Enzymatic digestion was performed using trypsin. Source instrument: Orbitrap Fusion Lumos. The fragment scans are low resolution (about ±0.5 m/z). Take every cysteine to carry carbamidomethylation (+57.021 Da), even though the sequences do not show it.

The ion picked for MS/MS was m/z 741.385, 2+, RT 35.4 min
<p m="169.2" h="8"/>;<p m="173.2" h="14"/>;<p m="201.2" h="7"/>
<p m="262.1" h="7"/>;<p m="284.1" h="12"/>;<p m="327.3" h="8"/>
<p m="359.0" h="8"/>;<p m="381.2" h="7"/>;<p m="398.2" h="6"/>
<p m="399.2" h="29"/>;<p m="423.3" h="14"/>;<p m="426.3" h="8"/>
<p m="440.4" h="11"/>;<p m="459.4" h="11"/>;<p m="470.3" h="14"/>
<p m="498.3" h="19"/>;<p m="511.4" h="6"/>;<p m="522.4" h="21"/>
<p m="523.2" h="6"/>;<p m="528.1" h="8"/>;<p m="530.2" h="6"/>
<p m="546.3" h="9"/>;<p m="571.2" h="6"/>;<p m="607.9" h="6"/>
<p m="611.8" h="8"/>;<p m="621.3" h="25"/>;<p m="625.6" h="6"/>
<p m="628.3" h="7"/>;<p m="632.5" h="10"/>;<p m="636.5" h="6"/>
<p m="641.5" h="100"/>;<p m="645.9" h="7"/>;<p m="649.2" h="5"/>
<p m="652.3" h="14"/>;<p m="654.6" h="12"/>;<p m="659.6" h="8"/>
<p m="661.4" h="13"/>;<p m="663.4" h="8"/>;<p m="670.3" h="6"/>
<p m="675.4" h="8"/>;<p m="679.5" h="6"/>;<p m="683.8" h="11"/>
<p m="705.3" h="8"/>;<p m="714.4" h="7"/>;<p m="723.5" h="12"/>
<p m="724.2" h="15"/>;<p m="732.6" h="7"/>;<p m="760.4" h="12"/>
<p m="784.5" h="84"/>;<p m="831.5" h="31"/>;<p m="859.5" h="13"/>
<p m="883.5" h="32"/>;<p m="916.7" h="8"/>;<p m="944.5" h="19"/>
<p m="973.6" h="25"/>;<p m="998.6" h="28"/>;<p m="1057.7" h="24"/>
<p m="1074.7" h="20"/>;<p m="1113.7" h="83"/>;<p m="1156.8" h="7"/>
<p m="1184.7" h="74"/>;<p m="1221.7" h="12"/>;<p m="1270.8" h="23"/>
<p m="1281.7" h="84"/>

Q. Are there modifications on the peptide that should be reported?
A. No, nothing to report.

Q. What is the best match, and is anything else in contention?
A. SIPADDVYVVTFR (prob. 0.99)

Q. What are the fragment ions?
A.
a2: 173.2
b2: 201.2
y3: 423.3
y4: 522.4
y4 iso1: 523.2
y5: 621.3
y11-H2O^2: 632.5
y11^2: 641.5
a7: 670.3
p-H2O^2: 732.6
y6: 784.5
y7: 883.5
y8: 998.6
y9: 1113.7
y10: 1184.7
y11: 1281.7